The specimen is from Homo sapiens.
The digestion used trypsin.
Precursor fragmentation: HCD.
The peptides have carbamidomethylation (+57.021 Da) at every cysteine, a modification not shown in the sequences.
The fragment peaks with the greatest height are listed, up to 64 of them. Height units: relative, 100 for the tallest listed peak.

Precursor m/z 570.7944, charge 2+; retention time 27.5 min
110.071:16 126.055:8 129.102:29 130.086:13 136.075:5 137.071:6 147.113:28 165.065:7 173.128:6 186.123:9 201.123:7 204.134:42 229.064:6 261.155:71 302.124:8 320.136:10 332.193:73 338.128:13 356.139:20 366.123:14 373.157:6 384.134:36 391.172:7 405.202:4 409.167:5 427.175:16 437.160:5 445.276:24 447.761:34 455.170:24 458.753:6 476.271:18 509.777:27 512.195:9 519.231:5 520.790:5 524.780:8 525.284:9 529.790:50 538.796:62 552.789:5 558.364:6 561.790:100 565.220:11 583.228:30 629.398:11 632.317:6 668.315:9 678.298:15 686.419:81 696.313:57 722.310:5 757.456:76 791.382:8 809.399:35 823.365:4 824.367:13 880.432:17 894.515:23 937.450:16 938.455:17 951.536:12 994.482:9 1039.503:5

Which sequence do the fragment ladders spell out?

The precursor is at m/z 570.7944, its charge is 2+, and its neutral mass is 1139.574 Da.

y ions read from the C-terminal end; the starting point is water plus a proton (19.018):
y1 147.113: +128.095 = K
y2 204.134: +57.021 = G
y3 261.155: +57.021 = G
y4 332.193: +71.038 = A
y5 445.276: +113.083 = L/I
y6 558.364: +113.088 = L/I
y7 629.398: +71.034 = A
y8 686.419: +57.021 = G
y9 757.456: +71.037 = A
y10 894.515: +137.059 = H
y11 951.536: +57.021 = G
Beyond the last y ion, up to the whole peptide (MH+): 189.05 = M(+15.99) with the terminal +42.01

b fragments, read from the N-terminus, starting with one proton (1.007):
b? 384.134: +383.127 = an open gap
b? 455.170: +71.036 = A
b? 512.195: +57.025 = G
b? 583.228: +71.033 = A
b? 696.313: +113.085 = L/I
b? 809.399: +113.086 = L/I
b? 880.432: +71.033 = A
b? 937.450: +57.018 = G
b? 994.482: +57.032 = G
Delta mass, final b ion to full peptide (MH+ minus water): 128.09 = K

Calculated mass 1139.576 Da; matched peptide [Acetyl]-M[Oxidation]GHAGAIIAGGK. The masses do not tell L from I, so that choice is not read from the ladders.

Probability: 99%
Explained peaks: [(110.071, "Imm-H"), (129.102, "y(1)-H2O"), (130.086, "y(1)-NH3"), (147.113, "y(1)"), (186.123, "y(2)-H2O"), (204.134, "y(2)"), (229.064, "b(2)-H2O"), (261.155, "y(3)"), (320.136, "b(3)-CH4SO"), (332.193, "y(4)"), (356.139, "a(3)"), (366.123, "b(3)-H2O"), (384.134, "b(3)"), (391.172, "b(4)-CH4SO"), (405.202, "b(8)(2+)"), (427.175, "a(4)"), (437.160, "b(4)-H2O"), (445.276, "y(5)"), (447.761, "y(10)(2+)"), (455.170, "b(4)"), (476.271, "y(11)(2+)"), (512.195, "b(5)"), (519.231, "b(6)-CH4SO"), (538.796, "p-CH4SO(2+)"), (558.364, "y(6)"), (561.790, "p-H2O(2+)"), (565.220, "b(6)-H2O"), (583.228, "b(6)"), (629.398, "y(7)"), (632.317, "b(7)-CH4SO"), (668.315, "a(7)"), (678.298, "b(7)-H2O"), (686.419, "y(8)"), (696.313, "b(7)"), (757.456, "y(9)"), (791.382, "b(8)-H2O"), (809.399, "b(8)"), (880.432, "b(9)"), (894.515, "y(10)"), (937.450, "b(10)"), (938.455, "b(10) isotope"), (951.536, "y(11)"), (994.482, "b(11)")]